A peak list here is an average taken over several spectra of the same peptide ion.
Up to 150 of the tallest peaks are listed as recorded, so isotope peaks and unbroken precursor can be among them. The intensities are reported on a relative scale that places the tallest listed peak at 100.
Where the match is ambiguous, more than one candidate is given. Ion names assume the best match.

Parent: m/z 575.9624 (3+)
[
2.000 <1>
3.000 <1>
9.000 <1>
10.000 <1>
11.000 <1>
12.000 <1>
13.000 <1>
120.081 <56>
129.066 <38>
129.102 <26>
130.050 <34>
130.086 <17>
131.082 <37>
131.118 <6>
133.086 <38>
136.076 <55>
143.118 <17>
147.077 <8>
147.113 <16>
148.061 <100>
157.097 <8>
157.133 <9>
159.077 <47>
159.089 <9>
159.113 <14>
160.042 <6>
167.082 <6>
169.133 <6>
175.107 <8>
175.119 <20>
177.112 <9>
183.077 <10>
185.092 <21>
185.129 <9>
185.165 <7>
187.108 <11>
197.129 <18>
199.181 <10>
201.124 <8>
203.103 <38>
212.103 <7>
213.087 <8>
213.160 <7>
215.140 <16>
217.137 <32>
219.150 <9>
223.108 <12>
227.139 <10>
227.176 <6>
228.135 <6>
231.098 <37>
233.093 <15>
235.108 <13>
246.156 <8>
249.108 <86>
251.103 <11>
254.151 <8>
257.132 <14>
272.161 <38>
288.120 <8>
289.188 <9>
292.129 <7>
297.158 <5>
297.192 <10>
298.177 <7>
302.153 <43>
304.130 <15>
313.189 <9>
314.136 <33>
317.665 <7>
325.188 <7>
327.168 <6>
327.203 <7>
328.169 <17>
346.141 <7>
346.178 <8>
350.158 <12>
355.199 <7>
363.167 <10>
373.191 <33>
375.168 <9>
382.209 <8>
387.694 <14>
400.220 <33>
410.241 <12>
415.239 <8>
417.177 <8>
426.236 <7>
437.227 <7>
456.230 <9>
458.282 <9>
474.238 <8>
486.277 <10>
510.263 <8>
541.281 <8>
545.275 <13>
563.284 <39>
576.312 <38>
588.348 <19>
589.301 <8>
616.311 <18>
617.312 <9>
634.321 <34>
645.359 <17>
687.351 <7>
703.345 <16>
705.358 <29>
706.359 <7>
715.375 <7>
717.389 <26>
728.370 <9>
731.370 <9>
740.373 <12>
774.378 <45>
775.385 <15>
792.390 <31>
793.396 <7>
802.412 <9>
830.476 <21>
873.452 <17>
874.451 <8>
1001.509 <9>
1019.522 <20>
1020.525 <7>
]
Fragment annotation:
129.07 → internal-AG
130.05 → y_1-H2O
131.08 → a_2
136.08 → imm. Y
148.06 → y_1
157.13 → internal-AL-CO
159.08 → b_2
159.11 → internal-SV-CO
175.11 → internal-TT-CO
185.09 → internal-TT-H2O
185.13 → internal-AL
187.11 → internal-SV
197.13 → internal-IT-H2O
203.10 → internal-TT
215.14 → internal-IT
228.14 → internal-VAG
231.10 → y_2-H2O
235.11 → internal-YA
249.11 → y_2
254.15 → b_3-H2O
272.16 → b_3
292.13 → internal-QY
302.15 → internal-GLM
313.19 → internal-ALQ
328.17 → internal-MIT-H2O
346.18 → internal-MIT
350.16 → y_3
363.17 → internal-QYA
373.19 → internal-AGLM
382.21 → b_4-H2O
400.22 → b_4
415.24 → internal-GLMI
545.28 → b_5-H2O
563.28 → b_5
616.31 → b_6-H2O
617.31 → b_6-H2O isotope
634.32 → b_6
687.35 → b_7-H2O
705.36 → b_7
706.36 → b_7 isotope
774.38 → b_8-H2O
775.39 → b_8-H2O isotope
792.39 → b_8
793.40 → b_8 isotope
873.45 → b_9-H2O
874.45 → b_9-H2O isotope
1001.51 → b_11-H2O
1019.52 → b_11
1020.53 → b_11 isotope
Call: SALQYAASVAGLMITTE
Posterior probability: 99%
Modified residues: none
Explained intensity: 58%
Cleavages seen: 11 of 16
Species: Escherichia coli

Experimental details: The sample was taken from Escherichia coli. Dissociation method: HCD.